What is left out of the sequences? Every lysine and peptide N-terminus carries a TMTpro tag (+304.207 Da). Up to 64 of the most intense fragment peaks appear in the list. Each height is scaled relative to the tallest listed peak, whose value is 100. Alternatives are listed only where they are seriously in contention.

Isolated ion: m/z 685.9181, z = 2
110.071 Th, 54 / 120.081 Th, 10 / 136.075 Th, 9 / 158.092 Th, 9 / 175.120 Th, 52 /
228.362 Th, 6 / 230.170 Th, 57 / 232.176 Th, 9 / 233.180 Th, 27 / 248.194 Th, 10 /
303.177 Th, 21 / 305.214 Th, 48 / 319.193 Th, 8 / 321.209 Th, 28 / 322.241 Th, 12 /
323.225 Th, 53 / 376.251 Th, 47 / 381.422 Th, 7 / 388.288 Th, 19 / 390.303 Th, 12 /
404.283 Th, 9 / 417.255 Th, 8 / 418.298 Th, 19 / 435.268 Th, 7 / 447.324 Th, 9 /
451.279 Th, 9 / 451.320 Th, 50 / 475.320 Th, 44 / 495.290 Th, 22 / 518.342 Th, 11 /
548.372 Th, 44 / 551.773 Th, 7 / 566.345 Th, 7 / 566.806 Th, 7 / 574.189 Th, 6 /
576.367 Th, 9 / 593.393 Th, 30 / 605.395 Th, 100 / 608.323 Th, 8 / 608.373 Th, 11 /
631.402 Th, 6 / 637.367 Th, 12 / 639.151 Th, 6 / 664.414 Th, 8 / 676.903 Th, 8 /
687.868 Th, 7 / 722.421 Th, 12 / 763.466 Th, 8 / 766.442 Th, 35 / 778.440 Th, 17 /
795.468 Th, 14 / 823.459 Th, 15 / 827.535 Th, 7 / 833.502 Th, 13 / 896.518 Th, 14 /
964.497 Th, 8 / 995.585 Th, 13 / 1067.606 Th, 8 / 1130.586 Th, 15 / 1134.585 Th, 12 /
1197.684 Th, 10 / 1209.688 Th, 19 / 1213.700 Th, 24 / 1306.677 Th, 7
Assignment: AVTW(+3.99)PGK
Assignment confidence: fair
Other candidates: AVTW(+3.99)GPK, speculative
Precursor neutral mass: 1369.822 Da
Identified fragments, taking the likeliest candidate: 305.214 -> cleaved tag, 376.251 -> b1, 447.324 -> a2, 451.320 -> y1, 475.320 -> b2, 548.372 -> a3, 576.367 -> b3, 605.395 -> y3, 766.442 -> b4, 778.440 -> y4-NH3, 795.468 -> y4, 896.518 -> y5, 995.585 -> y6

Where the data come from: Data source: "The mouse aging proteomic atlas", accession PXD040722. Source species: Mus musculus. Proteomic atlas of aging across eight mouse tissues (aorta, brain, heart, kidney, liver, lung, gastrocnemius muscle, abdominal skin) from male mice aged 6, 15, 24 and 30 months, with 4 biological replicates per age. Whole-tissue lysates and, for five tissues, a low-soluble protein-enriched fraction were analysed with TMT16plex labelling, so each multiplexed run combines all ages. Sample details: strain: C57BL/6J; genotype: wild type; mixed in run: ages 6, 15, 24 and 30 months. Proteins were subjected to digestion with trypsin. Spectra were acquired on Orbitrap Fusion Lumos.